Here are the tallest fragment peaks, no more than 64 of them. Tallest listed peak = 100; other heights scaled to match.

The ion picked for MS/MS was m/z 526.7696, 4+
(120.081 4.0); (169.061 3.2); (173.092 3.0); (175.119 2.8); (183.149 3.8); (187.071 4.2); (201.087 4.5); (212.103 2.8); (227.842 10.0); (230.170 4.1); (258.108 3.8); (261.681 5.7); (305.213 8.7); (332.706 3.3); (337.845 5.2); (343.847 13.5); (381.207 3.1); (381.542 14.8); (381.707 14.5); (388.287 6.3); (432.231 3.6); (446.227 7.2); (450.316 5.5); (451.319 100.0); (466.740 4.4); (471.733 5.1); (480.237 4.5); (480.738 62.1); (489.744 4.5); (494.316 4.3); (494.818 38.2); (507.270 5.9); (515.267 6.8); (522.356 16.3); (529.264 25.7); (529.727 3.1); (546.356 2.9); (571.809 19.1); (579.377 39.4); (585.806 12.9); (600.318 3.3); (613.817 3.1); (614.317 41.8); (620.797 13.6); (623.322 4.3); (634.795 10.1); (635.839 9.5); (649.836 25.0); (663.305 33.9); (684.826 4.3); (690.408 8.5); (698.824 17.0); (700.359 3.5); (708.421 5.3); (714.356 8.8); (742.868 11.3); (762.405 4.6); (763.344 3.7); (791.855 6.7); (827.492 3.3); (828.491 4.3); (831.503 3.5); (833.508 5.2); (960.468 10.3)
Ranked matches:
* [TMTpro]-ERGDES[Phospho]PLGAEGAK[TMTpro] (high)
Calculated monoisotopic mass: 2103.0495 Da | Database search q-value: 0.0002 | From protein: Paralemmin-3 (PALM3, A6NDB9) | Species: Homo sapiens | Order taken from the database: E1-D4, P7-L8
Annotated peaks: 451.319 y1, 480.738 b6-98^2, 614.317 b9-98^2, 579.377 y3, 663.305 b9^2, 529.264 b7-98^2, 649.836 b10-98^2, 698.824 b10^2, 522.356 y2, 381.707 b4^2, 585.806 b8-98^2, 742.868 b12-98^2, 960.468 b6-98, 634.795 b8^2, 714.356 b11-98^2, 305.213 tag ion, 690.408 y4-18, 446.227 b5^2, 791.855 b12^2, 261.681 y2^2, 708.421 y4, 762.405 b4, 201.087 int AE, 187.071 int EG, 258.108 int GAE, 763.344 b11^2, 169.061 int EG-18, 529.727 b6^2, 173.092 int AE-28

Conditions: The origin of the sample is Homo sapiens. Recorded for this sample: method: TMTpro 18-plex, Orbitrap HCD MS2. Protease for the digest: trypsin. Fragmentation by HCD.